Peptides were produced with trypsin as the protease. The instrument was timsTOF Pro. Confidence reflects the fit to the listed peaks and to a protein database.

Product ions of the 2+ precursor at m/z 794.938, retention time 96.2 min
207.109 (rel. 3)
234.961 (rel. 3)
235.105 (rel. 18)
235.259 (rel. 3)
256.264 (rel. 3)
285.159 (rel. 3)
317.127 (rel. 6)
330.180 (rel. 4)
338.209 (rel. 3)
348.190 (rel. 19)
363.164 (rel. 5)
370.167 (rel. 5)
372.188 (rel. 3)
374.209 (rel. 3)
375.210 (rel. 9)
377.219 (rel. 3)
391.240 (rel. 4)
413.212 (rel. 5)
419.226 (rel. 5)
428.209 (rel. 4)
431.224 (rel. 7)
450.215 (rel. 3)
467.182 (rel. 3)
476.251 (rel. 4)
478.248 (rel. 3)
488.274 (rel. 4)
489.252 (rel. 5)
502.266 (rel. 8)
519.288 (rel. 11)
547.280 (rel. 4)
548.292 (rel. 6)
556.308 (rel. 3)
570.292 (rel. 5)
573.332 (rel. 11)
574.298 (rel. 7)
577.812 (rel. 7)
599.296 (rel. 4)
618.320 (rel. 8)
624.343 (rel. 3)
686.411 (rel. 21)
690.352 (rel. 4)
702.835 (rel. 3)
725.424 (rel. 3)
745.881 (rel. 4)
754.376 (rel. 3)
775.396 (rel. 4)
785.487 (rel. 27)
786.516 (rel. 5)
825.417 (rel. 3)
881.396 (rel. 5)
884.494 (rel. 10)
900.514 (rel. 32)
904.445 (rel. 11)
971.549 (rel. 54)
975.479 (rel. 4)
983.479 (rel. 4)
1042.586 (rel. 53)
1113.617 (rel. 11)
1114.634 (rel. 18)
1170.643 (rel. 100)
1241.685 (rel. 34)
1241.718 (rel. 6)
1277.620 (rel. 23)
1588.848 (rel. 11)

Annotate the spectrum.
y5 573.332
y6 +L 686.411
y7 +V 785.487
y8 +D 900.514
y9 +A 971.549
y10 +A 1042.586
y11 +A 1113.617
y12 +G 1170.643
y13 +A 1241.685
b2 +AY 235.105
b3 +L 348.190
b4 +A 419.226
b5 +G 476.251
b6 +A 547.280
b7 +A 618.320
y5-17 556.308
b3-18 330.180
a2 207.109
a6 519.288

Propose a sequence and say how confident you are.
#1 AYLAGAAADVLEIGVR	almost certain

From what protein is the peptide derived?
Vitellogenin-like (LOC113039913, A0A6P6J7D4, Carassius auratus), residues 668 to 683; the same sequence is also encoded elsewhere (other genes: 33).

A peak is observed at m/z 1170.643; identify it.
Identity of m/z 1170.643: y12 - the last 12 residues (GAAADVLEIGVR), charge 1+.

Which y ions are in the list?
y5, y6, y7, y8, y9, y10, y11, y12 and y13.

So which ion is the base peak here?
Peak m/z 1170.643 -> y12: the last 12 residues (GAAADVLEIGVR), charge 1+.